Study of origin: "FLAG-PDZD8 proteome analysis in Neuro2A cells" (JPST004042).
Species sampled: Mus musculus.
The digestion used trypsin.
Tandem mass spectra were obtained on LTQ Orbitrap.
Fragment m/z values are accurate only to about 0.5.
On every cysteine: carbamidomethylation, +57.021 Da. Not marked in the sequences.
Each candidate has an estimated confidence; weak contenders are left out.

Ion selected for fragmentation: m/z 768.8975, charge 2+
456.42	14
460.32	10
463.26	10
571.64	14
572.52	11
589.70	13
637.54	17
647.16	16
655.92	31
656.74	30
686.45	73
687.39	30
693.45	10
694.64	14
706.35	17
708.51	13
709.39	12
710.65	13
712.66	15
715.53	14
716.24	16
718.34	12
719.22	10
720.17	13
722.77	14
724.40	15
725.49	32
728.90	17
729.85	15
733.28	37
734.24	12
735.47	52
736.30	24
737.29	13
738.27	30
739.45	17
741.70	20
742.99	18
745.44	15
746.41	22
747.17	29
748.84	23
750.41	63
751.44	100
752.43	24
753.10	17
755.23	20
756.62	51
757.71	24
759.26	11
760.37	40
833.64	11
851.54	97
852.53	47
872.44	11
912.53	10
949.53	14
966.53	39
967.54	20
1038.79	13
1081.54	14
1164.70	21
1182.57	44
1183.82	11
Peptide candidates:
1. LLKTDN[Deamidated]GPAYTSQK | near certain
Mods: deamidation on N6 | Precursor mass error: -1.7 ppm | Order not fixed by the main ion series: G7-Y10, T11-K14
Annotation: 463.26 is y4 | 851.54 is y8 | 966.53 is y9 | 1081.54 is y10 | 1182.57 is y11 | 655.92 is y12++ | 712.66 is y13++ | 456.42 is b4 | 686.45 is b6 | 949.53 is y9-NH3 | 725.49 is b7-H2O | 760.37 is precursor-H2O++ | 687.39 is b6 iso1 | 852.53 is y8 iso1 | 967.54 is y9 iso1